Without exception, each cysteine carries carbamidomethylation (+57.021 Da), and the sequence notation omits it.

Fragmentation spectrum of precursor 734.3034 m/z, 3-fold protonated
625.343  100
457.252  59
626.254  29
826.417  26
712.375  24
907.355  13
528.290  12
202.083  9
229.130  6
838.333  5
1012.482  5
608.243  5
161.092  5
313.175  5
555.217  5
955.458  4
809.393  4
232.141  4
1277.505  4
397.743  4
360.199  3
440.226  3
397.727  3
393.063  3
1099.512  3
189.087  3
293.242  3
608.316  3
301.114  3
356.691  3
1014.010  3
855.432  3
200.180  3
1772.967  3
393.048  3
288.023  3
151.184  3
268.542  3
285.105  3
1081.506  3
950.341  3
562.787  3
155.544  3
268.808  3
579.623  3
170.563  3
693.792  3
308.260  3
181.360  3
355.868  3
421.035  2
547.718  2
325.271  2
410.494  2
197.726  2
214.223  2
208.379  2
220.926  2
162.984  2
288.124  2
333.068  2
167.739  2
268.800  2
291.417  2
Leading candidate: TSGGDHAPDS(+79.97)PSGENSPAPQGR (confidence 0.98)
Calculated mass: 2199.8818 Da
Share of listed intensity explained: 78%
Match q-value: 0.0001
Protein: Structure-specific endonuclease subunit MUS81 (MUS81, Q96NY9)
Ions assigned:
- y2+, 232.141
- y3+, 360.199
- y4+, 457.252
- y4++, 229.130
- y5+, 528.290
- y6+, 625.343
- y6++, 313.175
- y7+, 712.375
- y7++, 356.691
- y8+, 826.417
- y9+, 955.458
- y10+, 1012.482
- y11+, 1099.512
- b2+, 189.087
- b6+, 555.217
- b7+, 626.254
- b9+, 838.333
- y4-NH3+, 440.226
- y6-NH3+, 608.316
- y8-NH3+, 809.393
- y11-H2O+, 1081.506
- b7-H2O+, 608.243
- b10-H3PO4+, 907.355
- b14-H3PO4+, 1277.505
- a2+, 161.092
- internal-NS, 202.083
- internal-GEN, 301.114

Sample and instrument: Derived from Homo sapiens. The sample: strain: U2OS expressing HA-RelA; material: HA-RelA immunoprecipitate from cell lysate; genotype: stable HA-RelA expression; extract: TiO2 phosphopeptide enrichment; medium: DMEM with 10% fetal bovine serum. The proteins underwent trypsin digestion. MS/MS on Q Exactive HF, fragmentation by CID.